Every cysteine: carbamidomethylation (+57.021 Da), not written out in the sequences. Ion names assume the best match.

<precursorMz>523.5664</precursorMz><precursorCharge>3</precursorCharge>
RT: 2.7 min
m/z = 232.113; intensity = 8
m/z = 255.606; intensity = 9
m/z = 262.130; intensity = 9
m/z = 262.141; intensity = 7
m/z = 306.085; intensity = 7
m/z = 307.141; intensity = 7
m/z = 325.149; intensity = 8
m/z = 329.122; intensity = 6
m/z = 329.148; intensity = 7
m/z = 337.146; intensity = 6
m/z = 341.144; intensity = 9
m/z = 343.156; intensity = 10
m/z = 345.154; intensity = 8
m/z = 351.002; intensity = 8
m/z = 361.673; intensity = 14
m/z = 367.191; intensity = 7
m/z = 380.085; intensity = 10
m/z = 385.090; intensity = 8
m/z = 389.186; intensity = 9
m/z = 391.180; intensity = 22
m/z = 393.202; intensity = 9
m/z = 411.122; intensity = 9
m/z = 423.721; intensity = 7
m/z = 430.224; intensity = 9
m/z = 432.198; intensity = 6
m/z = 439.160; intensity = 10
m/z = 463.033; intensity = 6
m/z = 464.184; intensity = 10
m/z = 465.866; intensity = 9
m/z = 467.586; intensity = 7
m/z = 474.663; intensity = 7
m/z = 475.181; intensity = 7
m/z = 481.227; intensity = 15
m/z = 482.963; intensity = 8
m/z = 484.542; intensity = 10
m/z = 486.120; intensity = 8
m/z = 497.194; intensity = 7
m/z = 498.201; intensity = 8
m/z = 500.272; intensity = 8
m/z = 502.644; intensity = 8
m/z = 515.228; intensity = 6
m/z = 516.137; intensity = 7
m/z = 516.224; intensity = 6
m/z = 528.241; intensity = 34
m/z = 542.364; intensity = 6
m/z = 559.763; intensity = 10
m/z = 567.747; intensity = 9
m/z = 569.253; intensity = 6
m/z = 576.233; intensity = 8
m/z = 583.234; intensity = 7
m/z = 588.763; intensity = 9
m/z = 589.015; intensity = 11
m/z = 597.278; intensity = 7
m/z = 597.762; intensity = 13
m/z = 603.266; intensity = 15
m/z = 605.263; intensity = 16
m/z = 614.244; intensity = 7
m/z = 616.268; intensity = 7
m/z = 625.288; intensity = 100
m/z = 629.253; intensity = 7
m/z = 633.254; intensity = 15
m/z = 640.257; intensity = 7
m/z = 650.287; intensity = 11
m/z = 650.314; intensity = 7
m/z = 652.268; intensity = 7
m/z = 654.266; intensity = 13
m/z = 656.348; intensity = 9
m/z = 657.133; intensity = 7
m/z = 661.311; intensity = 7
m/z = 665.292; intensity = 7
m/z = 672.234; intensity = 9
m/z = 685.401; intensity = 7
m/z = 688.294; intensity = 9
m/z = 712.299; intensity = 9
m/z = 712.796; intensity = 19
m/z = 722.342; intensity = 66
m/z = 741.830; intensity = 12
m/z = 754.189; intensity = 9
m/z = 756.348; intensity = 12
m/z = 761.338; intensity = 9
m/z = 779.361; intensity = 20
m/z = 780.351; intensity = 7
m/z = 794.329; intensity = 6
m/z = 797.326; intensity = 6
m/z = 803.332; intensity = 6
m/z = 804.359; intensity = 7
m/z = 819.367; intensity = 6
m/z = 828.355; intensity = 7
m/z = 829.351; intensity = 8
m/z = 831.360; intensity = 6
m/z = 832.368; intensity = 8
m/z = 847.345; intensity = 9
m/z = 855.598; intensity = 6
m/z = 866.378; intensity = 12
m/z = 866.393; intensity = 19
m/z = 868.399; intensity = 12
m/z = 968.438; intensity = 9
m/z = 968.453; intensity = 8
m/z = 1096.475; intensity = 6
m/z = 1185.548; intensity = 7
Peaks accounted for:
262.141	y2 +DK
391.180	y3 +E
528.241	y4 +H
625.288	y5 +P
722.342	y6 +P
361.673	y6^2+
779.361	y7 +G
866.393	y8 +S
1096.475	y10 +ET
597.278	y11^2+ +P
661.311	y12^2+ +K
847.345	b8
761.338	y7-H2O
588.763	y11-NH3^2+
343.156	b6-H2O^2+
829.351	b8-H2O
464.184	b9-NH3^2+
569.253	int PETSGP
576.233	int PPHED
Best hit: SCKPETSGPPHEDK [99%]
Mods: only the fixed ones
Elemental formula: C64H101N19O25S
Monoisotopic mass: 1567.6937 Da
Mass error: -10.4 ppm
Share of listed intensity explained: 35%
Cleavages seen: 10 of 13
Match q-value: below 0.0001

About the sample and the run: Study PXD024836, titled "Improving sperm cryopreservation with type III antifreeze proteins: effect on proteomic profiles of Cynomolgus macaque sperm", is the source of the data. Recorded for this sample: organism: Macaca fascicularis; material: sperm. Peptides were produced with trypsin as the protease. Acquisition instrument: timsTOF Pro.